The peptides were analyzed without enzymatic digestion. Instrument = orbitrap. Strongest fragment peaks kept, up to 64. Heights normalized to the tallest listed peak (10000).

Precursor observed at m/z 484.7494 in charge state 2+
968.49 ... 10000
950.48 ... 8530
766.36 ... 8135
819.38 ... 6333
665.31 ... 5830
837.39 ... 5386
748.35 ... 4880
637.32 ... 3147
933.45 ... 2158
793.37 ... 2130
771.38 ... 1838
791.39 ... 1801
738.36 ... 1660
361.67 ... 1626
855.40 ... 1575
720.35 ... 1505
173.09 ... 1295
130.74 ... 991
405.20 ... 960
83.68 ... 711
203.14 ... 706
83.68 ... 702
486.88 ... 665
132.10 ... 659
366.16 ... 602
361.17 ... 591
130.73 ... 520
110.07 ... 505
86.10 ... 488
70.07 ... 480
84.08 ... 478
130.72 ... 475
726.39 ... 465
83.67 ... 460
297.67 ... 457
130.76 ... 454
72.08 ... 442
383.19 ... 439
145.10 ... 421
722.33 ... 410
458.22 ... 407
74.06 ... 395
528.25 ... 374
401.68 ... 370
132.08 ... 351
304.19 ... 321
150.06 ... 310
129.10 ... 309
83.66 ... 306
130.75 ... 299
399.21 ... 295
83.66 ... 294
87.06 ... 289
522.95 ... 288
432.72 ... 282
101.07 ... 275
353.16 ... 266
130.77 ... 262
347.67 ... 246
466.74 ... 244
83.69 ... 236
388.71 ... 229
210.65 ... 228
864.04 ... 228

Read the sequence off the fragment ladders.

With a charge of 2+, the precursor at m/z 484.7494 amounts to 967.484 Da as a neutral molecule.

Here is the y series, read from the C-terminus and starting from water plus a proton (19.018):
y1 132.10: +113.08 = L/I
y2 203.14: +71.04 = A
y3 304.19: +101.05 = T
y? 726.39: +422.20 = residues not identified by this step
Step from the final y ion to the whole peptide (MH+): 242.10 = perhaps N + Q (order unknown)

The b-ion series, read from the N-terminus, with a start of 1.007 (one proton):
b? 399.21: +398.20 = residues not identified by this step
b? 528.25: +129.04 = E
b? 665.31: +137.06 = H
b? 766.36: +101.05 = T
b? 837.39: +71.03 = A
Difference between MH+ less water and the last b ion: 113.09 = L/I

Joining the ladders at b 399.21 and y 726.39: 156.10 = R

Combined: (242.10 Da)REHTAL. These steps give only the mass of each gap. Each L may be isoleucine.

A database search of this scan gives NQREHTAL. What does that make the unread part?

242.10 = NQ (calculated 242.102)
The whole peptide comes to 967.484 Da, against 967.484 measured.

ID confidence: near certain
Fragment ions:
132.10: y(1)+
203.14: y(2)+
304.19: y(3)+
726.39: y(6)+
399.21: b(3)+
528.25: b(4)+
665.31: b(5)+
766.36: b(6)+
837.39: b(7)+
748.35: b(6)-H2O+
819.38: b(7)-H2O+
87.06: a(1)+
637.32: a(5)+
738.36: a(6)+
968.49: prec+
74.06: T immonium
86.10: L/I immonium
101.07: Q immonium
110.07: H immonium